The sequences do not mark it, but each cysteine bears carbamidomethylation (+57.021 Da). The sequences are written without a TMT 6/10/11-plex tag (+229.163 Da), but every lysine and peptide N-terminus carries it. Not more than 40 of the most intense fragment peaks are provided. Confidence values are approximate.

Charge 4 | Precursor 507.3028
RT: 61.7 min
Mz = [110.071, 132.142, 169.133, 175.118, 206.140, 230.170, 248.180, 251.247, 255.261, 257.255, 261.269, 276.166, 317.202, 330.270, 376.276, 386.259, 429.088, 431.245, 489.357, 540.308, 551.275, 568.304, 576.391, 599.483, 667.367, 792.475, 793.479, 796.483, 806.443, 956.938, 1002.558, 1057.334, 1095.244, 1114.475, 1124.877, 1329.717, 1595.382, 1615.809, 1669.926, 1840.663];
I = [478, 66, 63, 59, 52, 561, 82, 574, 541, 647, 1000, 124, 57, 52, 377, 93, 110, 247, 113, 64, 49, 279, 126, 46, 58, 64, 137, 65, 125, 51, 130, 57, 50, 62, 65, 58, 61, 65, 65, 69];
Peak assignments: y1 (376.276), y2 (489.357), y3 (576.391), y5 (806.443), y7 (1002.558), b1 (317.202), b2 (431.245), b3 (568.304), b4 (667.367), b3-17 (551.275), a3 (540.308), imm H (110.071), cleaved tag (230.170)
Likeliest peptide: SNHVKPVDDSIK
Probability correct: 99%
Next best: nothing close
Molecular formula: C81[13C]12H155N20[15N]3O26; Share of listed intensity explained: 38%; Cleavages seen: 9 of 11; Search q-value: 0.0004; Source protein: WD repeat-containing protein 20 (MGAL_10B033601, A0A8B6DRG6); Protein's organism: Mytilus galloprovincialis; Observed mass: 2025.182 Da; Residues whose order the peaks leave open: P6-V7

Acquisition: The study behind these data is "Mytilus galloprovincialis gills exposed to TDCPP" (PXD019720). The specimen is from Mytilus galloprovincialis. Experimental condition: run type: fraction series; material: gills; mixed conditions: control, solvent control (acetone) and TDCPP 10 µg/L at 7 and 28 days; extract: high pH reversed-phase peptide fraction; fraction: fraction 7. enzyme=trypsin. The peptides were measured on LTQ Orbitrap Elite.